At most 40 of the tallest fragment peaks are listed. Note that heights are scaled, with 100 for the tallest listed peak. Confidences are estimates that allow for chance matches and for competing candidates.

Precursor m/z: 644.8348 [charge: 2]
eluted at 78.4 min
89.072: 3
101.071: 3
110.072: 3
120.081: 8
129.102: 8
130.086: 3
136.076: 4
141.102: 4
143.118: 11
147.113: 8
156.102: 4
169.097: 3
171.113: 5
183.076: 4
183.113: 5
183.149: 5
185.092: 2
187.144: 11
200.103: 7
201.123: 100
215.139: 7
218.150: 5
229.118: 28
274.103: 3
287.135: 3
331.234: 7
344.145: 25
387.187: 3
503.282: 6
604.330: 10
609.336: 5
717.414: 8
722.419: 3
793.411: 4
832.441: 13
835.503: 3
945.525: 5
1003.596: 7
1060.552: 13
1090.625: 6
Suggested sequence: DIDLDLTGDLAK [almost certain]
Mods: none
Calculated monoisotopic mass: 1287.6558 Da
Precursor error: -0.6 ppm
Intensity explained: 73%
Bonds covered: 9 of 11
Fragment assignments: 201.123 [a2] | 229.118 [b2] | 344.145 [b3] | 1060.552 [y10] | 832.441 [y8] | 187.144 [int. LT-CO] | 604.330 [y6] | 717.414 [y7] | 129.102 [y1-H2O] | 147.113 [y1] | 215.139 [int. LT] | 331.234 [y3] | 503.282 [y5] | 945.525 [y9] | 218.150 [y2] | 130.086 [y1-NH3] | 387.187 [int. DLTG] | 274.103 [int. TGD]

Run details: Proteolytic enzyme: trypsin. Instrument: Q Exactive.